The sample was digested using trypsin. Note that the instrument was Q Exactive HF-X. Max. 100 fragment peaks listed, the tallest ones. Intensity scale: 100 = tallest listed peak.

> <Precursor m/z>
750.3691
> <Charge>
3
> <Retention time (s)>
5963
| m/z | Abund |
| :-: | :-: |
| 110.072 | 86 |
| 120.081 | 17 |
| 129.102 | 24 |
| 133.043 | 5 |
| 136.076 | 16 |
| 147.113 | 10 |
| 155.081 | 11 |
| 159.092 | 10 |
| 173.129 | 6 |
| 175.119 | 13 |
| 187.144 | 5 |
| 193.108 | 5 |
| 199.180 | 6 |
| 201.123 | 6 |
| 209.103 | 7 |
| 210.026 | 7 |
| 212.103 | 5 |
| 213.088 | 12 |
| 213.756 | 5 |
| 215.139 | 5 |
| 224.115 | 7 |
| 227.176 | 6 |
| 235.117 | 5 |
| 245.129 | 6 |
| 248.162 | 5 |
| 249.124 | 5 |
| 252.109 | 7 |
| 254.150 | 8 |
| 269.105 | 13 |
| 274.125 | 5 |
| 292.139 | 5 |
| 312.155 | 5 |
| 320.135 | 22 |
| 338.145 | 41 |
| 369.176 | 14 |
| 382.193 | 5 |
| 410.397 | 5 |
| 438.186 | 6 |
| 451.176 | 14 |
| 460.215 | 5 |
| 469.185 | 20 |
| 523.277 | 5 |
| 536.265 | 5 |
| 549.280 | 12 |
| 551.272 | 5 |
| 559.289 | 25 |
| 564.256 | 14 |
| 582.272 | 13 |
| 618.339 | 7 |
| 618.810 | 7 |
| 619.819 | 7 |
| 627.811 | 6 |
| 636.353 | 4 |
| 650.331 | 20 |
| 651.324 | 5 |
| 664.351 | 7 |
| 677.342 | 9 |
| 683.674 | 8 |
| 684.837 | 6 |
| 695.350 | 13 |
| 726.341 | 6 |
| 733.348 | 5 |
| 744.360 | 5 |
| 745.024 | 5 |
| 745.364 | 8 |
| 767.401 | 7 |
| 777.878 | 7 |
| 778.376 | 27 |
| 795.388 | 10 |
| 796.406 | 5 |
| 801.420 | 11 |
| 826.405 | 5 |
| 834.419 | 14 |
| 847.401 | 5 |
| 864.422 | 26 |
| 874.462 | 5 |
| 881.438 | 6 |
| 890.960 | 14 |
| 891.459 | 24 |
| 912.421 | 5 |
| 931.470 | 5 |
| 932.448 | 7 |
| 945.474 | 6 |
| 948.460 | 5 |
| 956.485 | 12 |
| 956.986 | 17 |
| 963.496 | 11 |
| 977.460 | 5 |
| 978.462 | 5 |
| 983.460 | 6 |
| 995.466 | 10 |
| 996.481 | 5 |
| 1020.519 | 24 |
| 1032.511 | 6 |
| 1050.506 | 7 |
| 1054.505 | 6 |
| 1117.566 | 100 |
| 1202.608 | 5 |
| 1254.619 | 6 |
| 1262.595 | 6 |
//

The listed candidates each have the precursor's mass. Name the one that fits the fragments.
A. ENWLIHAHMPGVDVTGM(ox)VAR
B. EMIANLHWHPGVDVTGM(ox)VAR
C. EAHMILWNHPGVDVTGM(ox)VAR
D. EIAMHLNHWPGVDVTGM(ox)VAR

C - EAHMILWNHPGVDVTGM(ox)VAR. Compare the matched b and y ions: 8 for A, 11 for B, 21 for C and 12 for D.

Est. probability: 0.99
Peak identities: 110.072 immonium H, 155.081 internal PG, 159.092 immonium W, 173.129 internal VT-CO, 175.119 y1, 199.180 internal IL-CO, 201.123 internal VT, 209.103 internal AH, 224.115 internal NH-CO, 227.176 internal IL, 235.117 internal HP, 252.109 internal NH, 254.150 internal PGV, 269.105 internal HM, 292.139 internal HPG, 320.135 b3-H2O, 338.145 b3, 369.176 internal PGVD, 382.193 internal HMI, 438.186 internal WNH, 451.176 b4-H2O, 469.185 b4, 549.280 y5, 551.272 internal LWNH, 559.289 y11++, 564.256 b5-H2O, 582.272 b5, 618.810 y12-H2O++, 627.811 y12++, 650.331 y6, 677.342 b6-H2O, 683.674 y18+++, 684.837 y13++, 695.350 b6, 744.360 p-H2O+++, 777.878 y14++, 834.419 y15++, 847.401 y8-NH3, 864.422 y8, 881.438 b7, 890.960 y16++, 891.459 y16++ isotope, 945.474 y9-H2O, 956.485 y17++, 956.986 y17++ isotope, 963.496 y9, 977.460 b8-H2O, 978.462 b8-NH3, 995.466 b8, 1020.519 y10, 1117.566 y11, 1254.619 y12